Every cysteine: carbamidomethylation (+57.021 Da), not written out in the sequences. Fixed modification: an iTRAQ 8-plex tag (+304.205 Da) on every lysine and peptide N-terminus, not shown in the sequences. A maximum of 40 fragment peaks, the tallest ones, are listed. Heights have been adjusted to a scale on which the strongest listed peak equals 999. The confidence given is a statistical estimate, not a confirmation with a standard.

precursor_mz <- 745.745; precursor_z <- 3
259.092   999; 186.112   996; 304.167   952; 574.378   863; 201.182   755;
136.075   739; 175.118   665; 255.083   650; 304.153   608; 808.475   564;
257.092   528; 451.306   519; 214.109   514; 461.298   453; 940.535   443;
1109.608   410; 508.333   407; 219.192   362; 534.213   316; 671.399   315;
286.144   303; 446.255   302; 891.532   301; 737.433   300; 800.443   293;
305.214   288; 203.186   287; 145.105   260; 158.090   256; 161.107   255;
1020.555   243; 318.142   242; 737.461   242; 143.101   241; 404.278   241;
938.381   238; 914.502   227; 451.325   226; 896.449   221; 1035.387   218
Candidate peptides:
* GVLYATEAVLNEYGK [almost certain, 99%]
Modified residues: only the fixed ones | Bonds covered: 10 of 14 | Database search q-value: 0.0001 | Observed mass: 2234.213 Da | Residues the ladder does not order: G1-V2, T6-A8, V9-L10
Assigned peaks: 451.325 is y1 | 508.333 is y2 | 671.399 is y3 | 800.443 is y4 | 914.502 is y5 | 461.298 is b2 | 574.378 is b3 | 737.461 is b4 | 808.475 is b5 | 1109.608 is b8 | 891.532 is b6-18 | 1020.555 is b7-18 | 136.075 is imm Y

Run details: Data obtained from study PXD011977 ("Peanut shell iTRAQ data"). The sample analysed here came from Arachis hypogaea. Experimental condition: run type: fraction series; material: shell; extract: high-pH reversed-phase peptide fraction; itraq channels: mixed treatment conditions. The sample was digested using trypsin. Acquisition instrument: TripleTOF 5600.